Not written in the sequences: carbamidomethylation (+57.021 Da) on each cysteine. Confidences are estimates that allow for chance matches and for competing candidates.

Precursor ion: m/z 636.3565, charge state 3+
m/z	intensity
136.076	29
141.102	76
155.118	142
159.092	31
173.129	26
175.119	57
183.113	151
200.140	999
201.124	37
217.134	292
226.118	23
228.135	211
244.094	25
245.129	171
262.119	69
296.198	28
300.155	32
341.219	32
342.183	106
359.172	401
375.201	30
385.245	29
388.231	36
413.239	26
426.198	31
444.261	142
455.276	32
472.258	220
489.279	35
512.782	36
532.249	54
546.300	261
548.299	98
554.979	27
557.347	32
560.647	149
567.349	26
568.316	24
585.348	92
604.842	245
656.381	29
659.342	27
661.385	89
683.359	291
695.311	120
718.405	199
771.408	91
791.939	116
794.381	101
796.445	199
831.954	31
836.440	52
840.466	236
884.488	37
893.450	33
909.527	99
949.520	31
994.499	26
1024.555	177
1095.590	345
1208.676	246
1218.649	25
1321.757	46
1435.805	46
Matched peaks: 175.119 y1, 200.140 a2, 217.134 internal-PF-CO, 228.135 b2, 245.129 internal-PF, 262.119 internal-FN, 300.155 internal-LAD, 341.219 internal-NIL, 342.183 y7^2, 359.172 internal-PFN, 375.201 internal-FNI, 388.231 y4, 413.239 internal-ILAD, 444.261 a4, 472.258 b4, 489.279 y5, 512.782 y10^2, 546.300 y6, 548.299 y11^2, 560.647 y16^3, 585.348 internal-PFNIL, 604.842 y12^2, 656.381 internal-PFNILA, 661.385 y13^2, 683.359 y7, 718.405 y14^2, 791.939 y15^2, 796.445 y8, 831.954 y16-NH3^2, 840.466 y16^2, 909.527 y9, 1024.555 y10, 1095.590 y11, 1208.676 y12, 1321.757 y13, 1435.805 y14
Proposed peptides:
- NIPFNILADILHGTGGVR - 0.99
PTMs: none
Elemental formula: C86H139N25O24
Calculated monoisotopic mass: 1906.0425 Da
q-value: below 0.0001
Source protein: Photorhabdus luminescens subsp. laumondii TTO1 complete genome segment 7/17 (plu1821, Q7N5V9)
Organism: Photorhabdus laumondii
Measured neutral mass: 1906.048 Da

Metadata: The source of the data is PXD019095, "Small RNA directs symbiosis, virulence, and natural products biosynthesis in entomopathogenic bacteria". The sample was prepared from Photorhabdus laumondii. Proteolytic enzyme: trypsin. Recorded on Q Exactive.